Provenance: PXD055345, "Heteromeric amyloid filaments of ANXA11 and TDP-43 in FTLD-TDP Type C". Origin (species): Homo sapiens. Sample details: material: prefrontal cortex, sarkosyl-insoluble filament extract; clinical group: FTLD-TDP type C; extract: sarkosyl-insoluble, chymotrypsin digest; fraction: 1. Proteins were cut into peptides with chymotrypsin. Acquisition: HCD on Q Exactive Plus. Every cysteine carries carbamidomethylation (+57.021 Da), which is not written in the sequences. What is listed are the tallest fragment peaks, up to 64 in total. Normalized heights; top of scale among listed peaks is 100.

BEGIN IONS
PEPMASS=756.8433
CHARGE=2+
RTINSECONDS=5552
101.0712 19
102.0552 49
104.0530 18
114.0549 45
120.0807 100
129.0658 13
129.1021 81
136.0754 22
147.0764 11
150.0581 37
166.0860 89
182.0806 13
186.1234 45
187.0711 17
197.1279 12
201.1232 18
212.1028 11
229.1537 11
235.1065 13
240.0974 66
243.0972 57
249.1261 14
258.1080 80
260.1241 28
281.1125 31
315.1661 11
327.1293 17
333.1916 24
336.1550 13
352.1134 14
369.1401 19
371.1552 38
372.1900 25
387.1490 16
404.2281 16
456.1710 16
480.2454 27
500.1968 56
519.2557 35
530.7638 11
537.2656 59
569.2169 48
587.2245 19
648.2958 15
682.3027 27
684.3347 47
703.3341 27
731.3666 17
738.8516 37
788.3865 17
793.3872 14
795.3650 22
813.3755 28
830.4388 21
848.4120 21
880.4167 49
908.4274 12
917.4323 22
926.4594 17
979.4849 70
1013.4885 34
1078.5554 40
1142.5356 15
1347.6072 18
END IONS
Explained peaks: 166.0860 y1 | 281.1125 y2 | 480.2454 y4 | 537.2656 y5 | 684.3347 y6 | 813.3755 y7 | 926.4594 y8 | 1013.4885 y9 | 1142.5356 y10 | 114.0549 b1 | 243.0972 b2 | 371.1552 b3 | 500.1968 b4 | 587.2245 b5 | 1347.6072 b12 | 519.2557 y5-H2O | 795.3650 y7-H2O | 569.2169 b5-H2O | 682.3027 b6-H2O | 186.1234 internal GK | 187.0711 internal AD | 201.1232 internal SL | 240.0974 internal EQ-H2O | 258.1080 internal EQ | 315.1661 internal KAD | 333.1916 internal FGK | 369.1401 internal EQE-H2O | 372.1900 internal GKAD | 387.1490 internal EQE | 404.2281 internal FGKA | 101.0712 immonium Q | 102.0552 immonium E | 120.0807 immonium F
ID: (+42.01)-AEQESLEFGKADF 0.99
Modified residues: acetylation on the N-terminus
Elemental formula: C67H97N15O25
Precursor mass error: -3.9 ppm
Bond coverage: 11 of 12
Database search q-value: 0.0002
From protein: Unconventional myosin-Id (MYO1D, O94832)
Organism: Homo sapiens
Observed mass: 1511.672 Da